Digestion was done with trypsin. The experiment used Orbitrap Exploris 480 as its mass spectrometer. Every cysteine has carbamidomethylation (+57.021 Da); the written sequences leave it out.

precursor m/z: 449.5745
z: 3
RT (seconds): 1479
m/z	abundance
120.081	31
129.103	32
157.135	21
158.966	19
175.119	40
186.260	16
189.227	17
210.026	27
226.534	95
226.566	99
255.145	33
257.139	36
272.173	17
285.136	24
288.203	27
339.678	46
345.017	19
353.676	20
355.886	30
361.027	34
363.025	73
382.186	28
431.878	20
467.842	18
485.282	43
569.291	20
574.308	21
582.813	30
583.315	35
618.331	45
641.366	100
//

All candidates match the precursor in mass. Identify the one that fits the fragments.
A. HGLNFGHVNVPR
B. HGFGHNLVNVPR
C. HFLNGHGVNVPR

HFLNGHGVNVPR, candidate C. Matched b and y ions per candidate: 5 for A, 4 for B and 8 for C.

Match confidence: almost certain
Interpreted peaks: 120.081 is F immonium, 175.119 is y1, 255.145 is y2-NH3, 257.139 is a2, 272.173 is y2, 285.136 is b2, 353.676 is b6 2+, 382.186 is b7 2+, 485.282 is y4, 569.291 is b5, 641.366 is y6